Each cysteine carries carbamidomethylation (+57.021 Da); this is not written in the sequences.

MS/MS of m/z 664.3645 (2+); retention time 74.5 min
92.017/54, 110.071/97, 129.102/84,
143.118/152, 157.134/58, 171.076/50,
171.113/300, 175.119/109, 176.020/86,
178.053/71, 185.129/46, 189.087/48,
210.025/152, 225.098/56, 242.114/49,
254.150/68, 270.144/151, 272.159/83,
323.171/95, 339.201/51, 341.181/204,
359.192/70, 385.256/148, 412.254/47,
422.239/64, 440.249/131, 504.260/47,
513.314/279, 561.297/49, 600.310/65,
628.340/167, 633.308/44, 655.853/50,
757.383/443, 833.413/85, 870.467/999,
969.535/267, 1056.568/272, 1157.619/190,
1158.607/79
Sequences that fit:
1. VATSVIEDQPLR (confidence 99%)
Modified residues: none; Formula: C57H98N16O20; Precursor error: +0.1 ppm; Intensity explained: 73%; Cleavages seen: 9 of 11; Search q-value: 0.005; Protein: L-2,4-diaminobutyrate:2-ketoglutarate 4-aminotransferase, PvdH (pvdH, Q9I168); Position in protein: 3-14; Protein's organism: Pseudomonas aeruginosa
Fragment ions: 175.119 = y1, 385.256 = y3, 513.314 = y4, 628.340 = y5, 757.383 = y6, 870.467 = y7, 969.535 = y8, 1056.568 = y9, 1157.619 = y10, 171.113 = b2, 272.159 = b3, 359.192 = b4, 254.150 = b3-H2O, 341.181 = b4-H2O, 440.249 = b5-H2O, 143.118 = a2, 655.853 = precursor-NH3^2, 171.076 = internal-TS-H2O, 189.087 = internal-TS, 339.201 = internal-QPL

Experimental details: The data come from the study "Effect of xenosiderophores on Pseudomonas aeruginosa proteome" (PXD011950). The origin of the sample is Pseudomonas aeruginosa PAO1. Recorded for this sample: strain: PAO1; material: cell lysate; medium: iron-starvation medium. Protease for the digest: trypsin. The instrument in this experiment was Q Exactive.